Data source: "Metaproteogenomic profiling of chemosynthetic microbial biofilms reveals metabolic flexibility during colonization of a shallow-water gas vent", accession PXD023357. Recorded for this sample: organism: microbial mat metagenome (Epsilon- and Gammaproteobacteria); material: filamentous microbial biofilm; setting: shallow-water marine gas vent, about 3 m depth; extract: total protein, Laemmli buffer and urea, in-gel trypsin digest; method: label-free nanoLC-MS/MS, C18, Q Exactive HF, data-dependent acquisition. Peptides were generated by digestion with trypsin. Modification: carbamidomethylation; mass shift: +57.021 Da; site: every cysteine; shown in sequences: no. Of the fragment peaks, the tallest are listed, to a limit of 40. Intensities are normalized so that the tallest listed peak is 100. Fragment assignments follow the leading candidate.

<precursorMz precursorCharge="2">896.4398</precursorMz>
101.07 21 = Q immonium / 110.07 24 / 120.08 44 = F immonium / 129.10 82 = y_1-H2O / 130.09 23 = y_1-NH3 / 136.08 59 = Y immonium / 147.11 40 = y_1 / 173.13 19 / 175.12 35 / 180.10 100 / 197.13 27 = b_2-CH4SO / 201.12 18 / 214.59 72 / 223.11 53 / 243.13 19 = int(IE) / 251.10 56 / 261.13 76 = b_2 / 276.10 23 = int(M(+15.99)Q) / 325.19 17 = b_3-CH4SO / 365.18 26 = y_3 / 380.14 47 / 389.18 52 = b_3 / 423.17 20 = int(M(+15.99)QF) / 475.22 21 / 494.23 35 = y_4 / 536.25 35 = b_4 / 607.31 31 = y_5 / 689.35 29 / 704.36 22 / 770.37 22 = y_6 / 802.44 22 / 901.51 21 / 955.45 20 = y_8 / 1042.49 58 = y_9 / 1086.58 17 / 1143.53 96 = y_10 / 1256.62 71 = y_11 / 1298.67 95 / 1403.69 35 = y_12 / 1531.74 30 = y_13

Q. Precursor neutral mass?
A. The m/z less the proton mass (1.00728), all multiplied by 2, is 1790.865 Da.

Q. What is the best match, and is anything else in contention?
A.
  LM(+15.99)QFLTSNAYIESMK (confidence 99%)

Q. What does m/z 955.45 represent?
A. The m/z 955.45 peak is y_8, meaning the last 8 residues (NAYIESMK), charge 1+.

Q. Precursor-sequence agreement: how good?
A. Calc. m/z 896.4364, error +3.8 ppm.